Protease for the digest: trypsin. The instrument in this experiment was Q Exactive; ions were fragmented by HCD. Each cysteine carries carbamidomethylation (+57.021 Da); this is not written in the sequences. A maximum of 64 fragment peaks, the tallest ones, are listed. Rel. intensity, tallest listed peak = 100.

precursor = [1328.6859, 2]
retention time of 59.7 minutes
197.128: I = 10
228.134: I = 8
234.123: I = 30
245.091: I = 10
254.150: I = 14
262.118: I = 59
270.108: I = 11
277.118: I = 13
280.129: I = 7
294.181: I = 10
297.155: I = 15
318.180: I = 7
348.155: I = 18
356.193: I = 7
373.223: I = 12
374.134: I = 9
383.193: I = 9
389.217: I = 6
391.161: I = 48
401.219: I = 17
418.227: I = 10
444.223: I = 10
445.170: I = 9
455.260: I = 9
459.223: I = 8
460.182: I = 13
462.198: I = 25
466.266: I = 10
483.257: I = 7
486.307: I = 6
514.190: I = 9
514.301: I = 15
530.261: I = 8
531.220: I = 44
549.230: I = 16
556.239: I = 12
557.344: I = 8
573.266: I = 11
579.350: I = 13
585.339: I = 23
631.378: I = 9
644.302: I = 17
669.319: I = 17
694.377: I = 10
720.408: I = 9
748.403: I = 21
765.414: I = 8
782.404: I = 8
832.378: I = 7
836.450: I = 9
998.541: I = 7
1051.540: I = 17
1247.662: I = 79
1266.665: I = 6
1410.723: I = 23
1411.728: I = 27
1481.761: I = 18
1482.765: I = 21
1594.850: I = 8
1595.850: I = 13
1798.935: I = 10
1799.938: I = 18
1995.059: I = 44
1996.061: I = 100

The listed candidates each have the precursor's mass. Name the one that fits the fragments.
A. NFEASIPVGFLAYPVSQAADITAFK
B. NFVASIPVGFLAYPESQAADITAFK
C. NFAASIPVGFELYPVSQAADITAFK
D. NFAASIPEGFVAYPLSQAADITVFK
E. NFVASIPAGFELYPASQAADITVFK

Answer: A
Matched b and y ions: 17 for A, 8 for B, 11 for C, 2 for D and 5 for E.

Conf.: confident
Annotated peaks: 197.128 (internal PV), 234.123 (a2), 245.091 (b2-NH3), 254.150 (internal PVG), 262.118 (b2), 277.118 (internal FE), 294.181 (y2), 318.180 (internal GFL), 348.155 (internal FEA), 374.134 (b3-NH3), 389.217 (internal GFLA), 391.161 (b3), 401.219 (internal PVGF), 445.170 (b4-NH3), 462.198 (b4), 466.266 (y4), 483.257 (internal PVSQA), 514.301 (internal PVGFL), 531.220 (b5-H2O), 549.230 (b5), 579.350 (y5), 585.339 (internal PVGFLA), 644.302 (b6-H2O), 694.377 (y6), 765.414 (y7), 836.450 (y8), 1051.540 (y10), 1247.662 (y12), 1410.723 (y13), 1411.728 (y13 isotope), 1481.761 (y14), 1482.765 (y14 isotope), 1594.850 (y15), 1595.850 (y15 isotope), 1798.935 (y17), 1799.938 (y17 isotope), 1995.059 (y19), 1996.061 (y19 isotope)